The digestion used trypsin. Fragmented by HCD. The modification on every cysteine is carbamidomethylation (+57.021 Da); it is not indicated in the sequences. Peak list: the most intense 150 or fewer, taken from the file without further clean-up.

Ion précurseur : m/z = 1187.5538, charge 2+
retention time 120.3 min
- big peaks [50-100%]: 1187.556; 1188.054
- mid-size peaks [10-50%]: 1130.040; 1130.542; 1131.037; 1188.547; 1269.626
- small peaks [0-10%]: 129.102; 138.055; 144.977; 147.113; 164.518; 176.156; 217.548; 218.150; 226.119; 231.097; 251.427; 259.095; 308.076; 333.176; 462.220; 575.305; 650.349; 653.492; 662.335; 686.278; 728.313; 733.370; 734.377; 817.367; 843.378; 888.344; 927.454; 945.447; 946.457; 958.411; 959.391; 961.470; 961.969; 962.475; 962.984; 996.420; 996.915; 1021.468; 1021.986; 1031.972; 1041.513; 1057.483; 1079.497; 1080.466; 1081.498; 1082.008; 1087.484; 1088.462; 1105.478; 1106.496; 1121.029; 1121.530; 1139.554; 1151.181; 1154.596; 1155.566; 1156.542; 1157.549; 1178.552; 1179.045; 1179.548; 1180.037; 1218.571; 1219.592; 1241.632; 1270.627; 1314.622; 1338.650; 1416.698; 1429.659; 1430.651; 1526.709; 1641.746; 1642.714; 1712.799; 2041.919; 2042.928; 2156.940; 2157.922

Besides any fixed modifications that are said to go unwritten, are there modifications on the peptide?
No reportable modification.

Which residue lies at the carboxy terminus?
Lysine, written K.

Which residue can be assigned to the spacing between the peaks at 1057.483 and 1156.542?
Gap: 99.059 | Match: valine (V) | Residue mass: 99.068

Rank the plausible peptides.
DPVQCSRDVVICPDASLEDAK
Posterior probability: 99%

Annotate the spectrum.
1187.556	p(2+)
1188.054	p(2+)+i
1130.040	y20(2+)
1130.542	y20(2+)+i
1188.547	p(2+)+2i
1131.037	y20(2+)+2i
1269.626	b11
733.370	y7
1105.478	y10
945.447	y9
1178.552	p-H2O(2+)
218.150	y2
1179.045	p-H2O(2+)+i
1429.659	b12
1179.548	p-H2O(2+)+2i
1641.746	b14
1270.627	b11+i
333.176	y3
1156.542	b10
662.335	y6
129.102	y1-H2O
462.220	y4
147.113	y1
958.411	b8
575.305	y5
734.377	y7+i
1430.651	b12+i
1218.571	y11
1157.549	b10+i
2156.940	b19
1021.468	b18(2+)
1057.483	b9
1082.008	y19(2+)+i
1526.709	b13
1416.698	y13
946.457	y9+i
2041.919	b18
1031.972	y18(2+)
1088.462	y10-NH3
1241.632	a11
1121.029	y20-H2O(2+)
1121.530	y20-H2O(2+)+i
1712.799	b15
1087.484	y10-H2O
2042.928	b18+i
927.454	y9-H2O
1081.498	y19(2+)
843.378	b7